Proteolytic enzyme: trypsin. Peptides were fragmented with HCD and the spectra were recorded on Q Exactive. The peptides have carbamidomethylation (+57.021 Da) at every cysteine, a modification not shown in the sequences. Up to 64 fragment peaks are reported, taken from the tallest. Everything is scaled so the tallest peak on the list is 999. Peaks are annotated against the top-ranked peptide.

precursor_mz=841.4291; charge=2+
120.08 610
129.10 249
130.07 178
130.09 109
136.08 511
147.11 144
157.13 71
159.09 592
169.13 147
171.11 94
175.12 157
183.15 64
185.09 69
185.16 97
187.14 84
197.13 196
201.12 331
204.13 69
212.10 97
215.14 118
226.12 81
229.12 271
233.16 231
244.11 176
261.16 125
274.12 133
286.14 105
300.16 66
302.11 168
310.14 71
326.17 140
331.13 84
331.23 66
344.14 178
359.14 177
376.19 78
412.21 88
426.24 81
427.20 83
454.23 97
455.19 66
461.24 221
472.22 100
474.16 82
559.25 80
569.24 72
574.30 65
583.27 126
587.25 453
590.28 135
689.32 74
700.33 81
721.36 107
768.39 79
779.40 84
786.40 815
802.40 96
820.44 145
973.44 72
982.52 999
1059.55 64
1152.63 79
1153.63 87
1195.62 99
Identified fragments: {"147.11": "y1", "204.13": "y2", "461.24": "y5", "590.28": "y6", "786.40": "y8", "982.52": "y10", "1152.63": "y12", "229.12": "b2", "344.14": "b3", "587.25": "b5", "700.33": "b6", "129.10": "y1-H2O", "130.09": "y1-NH3", "768.39": "y8-H2O", "569.24": "b5-H2O", "201.12": "a2", "559.25": "a5", "169.13": "internal PV-CO", "171.11": "internal GI", "197.13": "internal PV", "244.11": "internal WG", "274.12": "internal DW-CO", "286.14": "internal VEG", "302.11": "internal DW", "326.17": "internal PVE", "359.14": "internal DWG", "454.23": "internal PVEGA", "472.22": "internal LDWG", "583.27": "internal PVEGAE", "159.09": "imm W", "1153.63": "y12 M+1"}
Call: DLDWGIPVPVEGAEGK [confident]
Modifications: none
Calculated monoisotopic mass: 1680.8359 Da
Mass error: +4.6 ppm
Cleavages seen: 10 of 15
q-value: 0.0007